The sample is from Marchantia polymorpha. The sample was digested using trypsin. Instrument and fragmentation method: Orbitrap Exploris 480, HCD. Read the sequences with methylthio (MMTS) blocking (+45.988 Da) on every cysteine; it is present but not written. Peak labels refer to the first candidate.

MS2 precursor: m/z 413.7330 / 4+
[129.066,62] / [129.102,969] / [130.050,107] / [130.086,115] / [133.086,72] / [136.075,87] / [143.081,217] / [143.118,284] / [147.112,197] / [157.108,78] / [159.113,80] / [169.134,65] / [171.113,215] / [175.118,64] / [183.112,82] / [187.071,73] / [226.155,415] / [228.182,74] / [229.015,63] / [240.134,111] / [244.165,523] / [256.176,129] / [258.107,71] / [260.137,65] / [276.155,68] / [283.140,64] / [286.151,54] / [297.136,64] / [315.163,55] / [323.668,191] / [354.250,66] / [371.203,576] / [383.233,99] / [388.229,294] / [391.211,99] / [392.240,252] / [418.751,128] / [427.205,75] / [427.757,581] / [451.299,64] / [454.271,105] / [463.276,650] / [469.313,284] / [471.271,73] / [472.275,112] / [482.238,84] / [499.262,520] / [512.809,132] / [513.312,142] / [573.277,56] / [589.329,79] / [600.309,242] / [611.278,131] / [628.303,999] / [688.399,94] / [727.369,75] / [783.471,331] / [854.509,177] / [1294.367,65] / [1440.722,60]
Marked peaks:
147.112	y_1 +K
244.165	y_2 +P
469.313	y_4 +PK
157.108	y_4+++
783.471	y_7 +GEK
392.240	y_7++
854.509	y_8 +A
427.757	y_8++
463.276	y_9++ +A
512.809	y_10++ +V
256.176	b_2 +RV
371.203	b_3 +D
499.262	b_4 +Q
628.303	b_5 +E
727.369	b_6 +V
129.102	y_1-H2O
130.086	y_1-NH3
226.155	y_2-H2O
354.250	y_3-H2O
451.299	y_4-H2O
383.233	y_7-H2O++
418.751	y_8-H2O++
454.271	y_9-H2O++
482.238	b_4-NH3
611.278	b_5-NH3
228.182	a_2
600.309	a_5
129.066	int. AG
143.081	int. AA
143.118	int. VA-CO
171.113	int. VA
187.071	int. GE
258.107	int. QE
315.163	int. GEK
513.312	y_10++ M+1
Candidate: RVDQEVAAGEKPKPK (almost certain)
Elemental formula: C71H122N22O23; Calculated monoisotopic mass: 1650.9053 Da; Precursor error: -1.5 ppm; Explained intensity: 80%; Cleavages seen: 10 of 14; Measured neutral mass: 1650.903 Da